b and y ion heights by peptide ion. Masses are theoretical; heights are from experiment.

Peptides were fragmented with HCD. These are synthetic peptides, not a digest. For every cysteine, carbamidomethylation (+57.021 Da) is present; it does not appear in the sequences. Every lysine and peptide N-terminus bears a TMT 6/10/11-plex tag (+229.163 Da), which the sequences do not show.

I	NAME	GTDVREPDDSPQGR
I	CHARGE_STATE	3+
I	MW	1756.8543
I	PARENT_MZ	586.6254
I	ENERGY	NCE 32
m/z        Abund      Ion
================================
175.119    2          y1
379.722    3          b5^2
436.199    2          y8^2
444.243    4          b6^2
457.252    2          y4
503.266    59         b3
544.284    21         y5
550.283    10         b8^2
602.335    1          b4
607.796    26         b9^2
628.305    100        y11^2
651.312    5          b10^2
659.311    7          y6
763.868    3          b12^2
792.379    3          b13^2
871.390    6          y8
1000.433   2          y9

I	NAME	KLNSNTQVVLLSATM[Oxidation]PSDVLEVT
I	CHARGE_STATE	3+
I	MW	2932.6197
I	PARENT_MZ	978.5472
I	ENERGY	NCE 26
m/z        Abund      Ion
================================
120.066    3          y1
219.134    10         y2
348.177    3          y3
461.261    3          y4
508.319    2          b5^2
558.843    2          b6^2
622.872    9          b7^2
672.406    35         b8^2
721.940    66         b9^2
778.482    96         b10^2
835.024    100        b11^2
859.441    25         y8
878.540    39         b12^2
914.059    18         b13^2
964.583    48         b14^2
1038.100   63         b15^2
1107.524   2          y10
1130.143   5          b17^2
1187.656   10         b18^2
1237.190   15         b19^2
1265.593   4          y12
1293.733   5          b20^2
1343.805   2          b8
1358.254   6          b21^2
1442.873   4          b9
1555.957   2          b10
1669.041   2          b11

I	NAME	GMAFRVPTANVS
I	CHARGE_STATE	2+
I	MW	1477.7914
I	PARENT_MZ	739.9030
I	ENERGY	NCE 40
m/z        Abund      Ion
================================
106.050    2          y1
205.118    15         y2
287.192    42         b1
418.232    50         b2
446.257    8          b6^2
489.269    100        b3
494.784    5          b7^2
545.307    15         b8^2
580.826    23         b9^2
588.299    20         y6
636.338    53         b4
637.847    77         b10^2
687.382    12         b11^2
792.439    15         b5
843.468    5          y8
990.537    5          y9
1061.574   10         y10
1089.608   5          b8
1192.614   10         y11
1274.688   8          b10

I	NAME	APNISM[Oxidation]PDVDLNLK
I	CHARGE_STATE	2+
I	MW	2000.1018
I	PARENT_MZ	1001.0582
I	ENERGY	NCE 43
m/z        Abund      Ion
================================
301.207    100        b1
376.276    57         y1
398.260    6          b2
489.360    29         y2
512.303    37         b3
603.403    22         y3
625.387    20         b4
712.419    23         b5
716.487    29         y4
831.514    9          y5
859.455    2          b6
930.582    9          y6
1045.609   1          y7
1142.662   9          y8

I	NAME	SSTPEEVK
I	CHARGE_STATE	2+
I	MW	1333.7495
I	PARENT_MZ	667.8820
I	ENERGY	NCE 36
m/z        Abund      Ion
================================
317.202    28         b1
376.276    53         y1
404.234    28         b2
475.344    28         y2
505.282    54         b3
604.387    12         y3
731.377    9          b5
830.482    100        y5
860.420    35         b6
931.530    25         y6
959.488    11         b7
1018.562   24         y7

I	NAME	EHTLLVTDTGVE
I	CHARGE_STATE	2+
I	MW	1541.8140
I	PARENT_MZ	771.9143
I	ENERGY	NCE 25
m/z        Abund      Ion
================================
148.060    5          y1
247.129    8          y2
304.150    3          y3
405.198    11         y4
461.782    17         b6^2
496.272    3          b2
512.305    15         b7^2
520.225    3          y5
569.819    45         b8^2
597.319    5          b3
620.343    45         b9^2
621.273    14         y6
648.854    100        b10^2
698.388    40         b11^2
710.403    14         b4
720.341    5          y7
823.488    25         b5
833.425    3          y8
922.556    38         b6
1023.604   6          b7
1138.631   9          b8
1239.678   2          b9
1296.700   5          b10

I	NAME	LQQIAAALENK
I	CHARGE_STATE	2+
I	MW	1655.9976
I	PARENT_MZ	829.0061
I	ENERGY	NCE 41
m/z        Abund      Ion
================================
343.254    99         b1
376.276    45         y1
471.313    90         b2
490.319    49         y2
599.371    100        b3
619.361    26         y3
712.456    42         b4
732.445    19         y4
783.493    42         b5
803.482    19         y5
854.530    32         b6
874.520    17         y6
925.567    22         b7
945.557    21         y7
1038.651   7          b8
1058.641   8          y8
1167.693   5          b9
1186.699   3          y9
1281.736   2          b10
1314.758   3          y10